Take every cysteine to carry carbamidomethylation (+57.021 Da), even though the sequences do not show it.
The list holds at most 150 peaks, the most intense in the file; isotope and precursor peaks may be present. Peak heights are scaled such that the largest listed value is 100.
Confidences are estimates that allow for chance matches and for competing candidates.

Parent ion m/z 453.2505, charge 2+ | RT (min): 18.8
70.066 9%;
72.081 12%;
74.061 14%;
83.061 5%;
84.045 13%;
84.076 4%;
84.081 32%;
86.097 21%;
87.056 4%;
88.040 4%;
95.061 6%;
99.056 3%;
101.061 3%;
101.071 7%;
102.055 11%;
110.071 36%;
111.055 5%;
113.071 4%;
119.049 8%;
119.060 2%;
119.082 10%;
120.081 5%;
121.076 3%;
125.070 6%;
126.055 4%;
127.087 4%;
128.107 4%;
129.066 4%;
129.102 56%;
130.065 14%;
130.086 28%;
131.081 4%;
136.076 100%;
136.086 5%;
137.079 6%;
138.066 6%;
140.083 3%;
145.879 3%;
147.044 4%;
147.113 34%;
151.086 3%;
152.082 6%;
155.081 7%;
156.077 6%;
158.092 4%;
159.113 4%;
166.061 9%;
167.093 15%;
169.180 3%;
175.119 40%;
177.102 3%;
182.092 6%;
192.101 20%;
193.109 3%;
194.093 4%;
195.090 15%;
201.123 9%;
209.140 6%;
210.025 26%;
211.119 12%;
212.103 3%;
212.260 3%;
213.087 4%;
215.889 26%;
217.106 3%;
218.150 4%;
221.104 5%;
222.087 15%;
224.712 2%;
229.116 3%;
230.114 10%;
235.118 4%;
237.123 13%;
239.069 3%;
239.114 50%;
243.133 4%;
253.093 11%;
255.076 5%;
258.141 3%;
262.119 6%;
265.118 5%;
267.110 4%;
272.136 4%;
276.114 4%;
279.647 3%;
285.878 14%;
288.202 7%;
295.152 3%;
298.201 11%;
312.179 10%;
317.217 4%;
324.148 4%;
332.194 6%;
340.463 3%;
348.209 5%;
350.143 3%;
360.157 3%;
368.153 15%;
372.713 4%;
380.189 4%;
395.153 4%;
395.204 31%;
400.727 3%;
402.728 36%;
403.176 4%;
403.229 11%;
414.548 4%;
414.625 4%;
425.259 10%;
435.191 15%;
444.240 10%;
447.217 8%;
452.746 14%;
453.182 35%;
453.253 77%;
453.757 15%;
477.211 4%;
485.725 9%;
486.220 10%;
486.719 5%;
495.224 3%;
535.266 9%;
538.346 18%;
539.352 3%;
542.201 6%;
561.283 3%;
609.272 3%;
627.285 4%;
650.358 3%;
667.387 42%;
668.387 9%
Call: THELLHR
Probability: 99%
Molecular formula: C39H64N14O11; Theoretical neutral mass: 904.4879 Da; Precursor error: -1.6 ppm; From protein: AP-3 complex subunit beta-1 (Ap3b1, Q9Z1T1); Protein's organism: Mus musculus; Neutral mass: 904.486 Da
What each peak is: 175.12 -> y1; 312.18 -> y2; 425.26 -> y3; 538.35 -> y4; 667.39 -> y5; 402.73 -> y6(2+); 239.11 -> b2; 368.15 -> b3; 158.09 -> y1-NH3; 295.15 -> y2-NH3; 650.36 -> y5-NH3; 221.10 -> b2-H2O; 350.14 -> b3-H2O; 74.06 -> a1; 211.12 -> a2; 453.25 -> prec(2+); 84.05 -> Imm-E-H2O; 86.10 -> Imm-L/I; 102.06 -> Imm-E; 110.07 -> Imm-H; 403.23 -> y6(2+) M+1; 453.76 -> prec(2+) M+1; 539.35 -> y4 M+1; 668.39 -> y5 M+1

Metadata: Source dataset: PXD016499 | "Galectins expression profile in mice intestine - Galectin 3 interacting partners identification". Sample from Mus musculus. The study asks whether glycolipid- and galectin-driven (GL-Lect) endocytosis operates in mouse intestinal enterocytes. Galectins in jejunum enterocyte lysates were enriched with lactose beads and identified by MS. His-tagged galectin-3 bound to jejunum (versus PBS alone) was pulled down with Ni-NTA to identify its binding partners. Experimental condition: strain: C57BL/6; material: jejunum enterocytes. Peptides were generated by digestion with trypsin. Fragmentation technique: HCD.